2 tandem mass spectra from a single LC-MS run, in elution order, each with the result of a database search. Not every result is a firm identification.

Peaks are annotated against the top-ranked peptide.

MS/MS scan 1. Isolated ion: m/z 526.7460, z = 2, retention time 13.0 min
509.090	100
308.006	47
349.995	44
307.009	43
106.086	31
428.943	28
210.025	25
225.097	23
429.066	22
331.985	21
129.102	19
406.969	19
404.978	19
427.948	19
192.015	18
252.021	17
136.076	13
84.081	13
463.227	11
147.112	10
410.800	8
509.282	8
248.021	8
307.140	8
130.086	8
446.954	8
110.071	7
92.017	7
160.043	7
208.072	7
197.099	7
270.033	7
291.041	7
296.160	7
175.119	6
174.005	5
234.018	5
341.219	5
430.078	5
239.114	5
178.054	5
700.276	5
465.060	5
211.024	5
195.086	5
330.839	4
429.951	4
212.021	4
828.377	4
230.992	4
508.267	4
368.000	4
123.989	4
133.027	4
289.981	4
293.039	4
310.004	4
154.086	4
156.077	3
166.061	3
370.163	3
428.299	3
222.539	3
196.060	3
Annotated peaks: no ion series assigned
Putative peptide: unidentified

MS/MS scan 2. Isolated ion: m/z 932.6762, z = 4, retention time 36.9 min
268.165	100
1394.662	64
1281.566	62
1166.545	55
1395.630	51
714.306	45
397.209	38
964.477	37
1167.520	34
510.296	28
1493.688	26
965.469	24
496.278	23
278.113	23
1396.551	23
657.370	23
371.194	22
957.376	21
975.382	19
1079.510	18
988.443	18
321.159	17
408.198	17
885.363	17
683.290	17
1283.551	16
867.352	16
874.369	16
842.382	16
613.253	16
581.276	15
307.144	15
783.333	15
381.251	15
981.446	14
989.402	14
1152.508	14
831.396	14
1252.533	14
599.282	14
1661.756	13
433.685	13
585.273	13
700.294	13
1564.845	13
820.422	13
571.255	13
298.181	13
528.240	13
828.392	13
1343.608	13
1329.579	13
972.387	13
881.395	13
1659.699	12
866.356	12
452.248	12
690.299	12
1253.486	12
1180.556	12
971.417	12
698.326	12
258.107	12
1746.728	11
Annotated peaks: y9 = 1166.545 | b7 = 714.306 | y7 = 965.469 | y18-NH3^2+ = 1079.510 | y3 = 408.198 | b6-H2O = 581.276 | y2 = 307.144 | b9 = 989.402 | b6 = 599.282 | y5 = 700.294 | y4 = 571.255 | b5 = 528.240 | y6 = 828.392 | y10 = 1329.579 | b9-NH3 = 972.387
Putative peptide: TPQNSADC[+71.0371]TYNLSSTLTLTSTQYNSHKEYTC[+57.0215]K
Assignment confidence: 40%
Not ruled out: other (confidence 60%)

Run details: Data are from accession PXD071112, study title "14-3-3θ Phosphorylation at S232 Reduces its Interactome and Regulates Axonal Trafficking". The sample material stems from Mus musculus. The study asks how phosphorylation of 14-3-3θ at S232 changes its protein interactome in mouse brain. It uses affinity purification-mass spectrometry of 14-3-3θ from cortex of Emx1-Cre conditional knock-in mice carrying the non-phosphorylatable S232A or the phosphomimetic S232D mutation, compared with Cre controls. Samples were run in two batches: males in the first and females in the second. The proteins were cleaved with trypsin. Mass spectrometer: LTQ Orbitrap Velos. Fragmentation method: HCD.